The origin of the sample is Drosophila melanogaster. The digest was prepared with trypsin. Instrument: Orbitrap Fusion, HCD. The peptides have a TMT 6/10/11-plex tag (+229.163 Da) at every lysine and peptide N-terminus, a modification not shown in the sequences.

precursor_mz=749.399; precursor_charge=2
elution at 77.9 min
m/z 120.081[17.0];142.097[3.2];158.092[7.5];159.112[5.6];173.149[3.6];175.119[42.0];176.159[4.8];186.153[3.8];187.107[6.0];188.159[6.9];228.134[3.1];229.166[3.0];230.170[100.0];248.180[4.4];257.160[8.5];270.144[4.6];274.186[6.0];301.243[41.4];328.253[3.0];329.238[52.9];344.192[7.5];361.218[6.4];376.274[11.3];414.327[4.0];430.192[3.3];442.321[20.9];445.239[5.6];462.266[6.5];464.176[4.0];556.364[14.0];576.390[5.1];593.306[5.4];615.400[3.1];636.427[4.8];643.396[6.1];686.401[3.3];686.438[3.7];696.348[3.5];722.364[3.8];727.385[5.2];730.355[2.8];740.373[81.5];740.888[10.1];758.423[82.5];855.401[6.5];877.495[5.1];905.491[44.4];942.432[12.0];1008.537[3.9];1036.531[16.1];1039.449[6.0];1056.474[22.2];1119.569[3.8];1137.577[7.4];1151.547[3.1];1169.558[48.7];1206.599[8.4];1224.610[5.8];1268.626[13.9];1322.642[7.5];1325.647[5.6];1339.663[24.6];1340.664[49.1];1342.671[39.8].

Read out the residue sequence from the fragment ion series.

A precursor at m/z 749.399 with charge 2+ means a neutral mass of 1496.783 Da.

The y ions, taken from the C-terminus, build up from water plus a proton (19.018):
y1 175.119: +156.101 = R
y2 274.186: +99.067 = V
y3 361.218: +87.032 = S
y4 462.266: +101.048 = T
y5 593.306: +131.040 = M
y6 740.373: +147.067 = F
y7 855.401: +115.028 = D
y8 942.432: +87.031 = S
y9 1056.474: +114.042 = N
y10 1169.558: +113.084 = L/I
Delta mass, final y ion to intact peptide (MH+): 328.23 = V with the terminal +229.16

The b ladder begins at 1.007 (a proton) and is read from the N-terminus:
b1 329.238: +328.231 = V with the terminal +229.16
b2 442.321: +113.083 = L/I
b3 556.364: +114.043 = N
b4 643.396: +87.032 = S
b5 758.423: +115.027 = D
b6 905.491: +147.068 = F
b7 1036.531: +131.040 = M
b8 1137.577: +101.046 = T
b9 1224.610: +87.033 = S
Subtract the last b ion from the whole peptide (MH+, less water): 255.17 = a gap, perhaps R + V

The match is the peptide VLNSDFMTSVR. Its calculated mass is 1496.786 Da. The ladders do not distinguish L from I.

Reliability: confident, 99%
What each peak is: 175.12 -> y(1), 274.19 -> y(2), 361.22 -> y(3), 462.27 -> y(4), 593.31 -> y(5), 740.37 -> y(6), 855.40 -> y(7), 942.43 -> y(8), 1056.47 -> y(9), 1169.56 -> y(10), 329.24 -> b(1), 442.32 -> b(2), 556.36 -> b(3), 643.40 -> b(4), 758.42 -> b(5), 905.49 -> b(6), 1036.53 -> b(7), 1137.58 -> b(8), 1224.61 -> b(9), 158.09 -> y(1)-17, 257.16 -> y(2)-17, 344.19 -> y(3)-17, 445.24 -> y(4)-17, 722.36 -> y(6)-18, 1039.45 -> y(9)-17, 1151.55 -> y(10)-18, 1119.57 -> b(8)-18, 1206.60 -> b(9)-18, 301.24 -> a(1), 414.33 -> a(2), 615.40 -> a(4), 877.50 -> a(6), 1008.54 -> a(7), 740.89 -> parent-17^2+, 159.11 -> internal SV-28, 187.11 -> internal SV, 228.13 -> internal LN, 430.19 -> internal LNSD, 464.18 -> internal NSDF, 120.08 -> Imm-F, 230.17 -> cleaved tag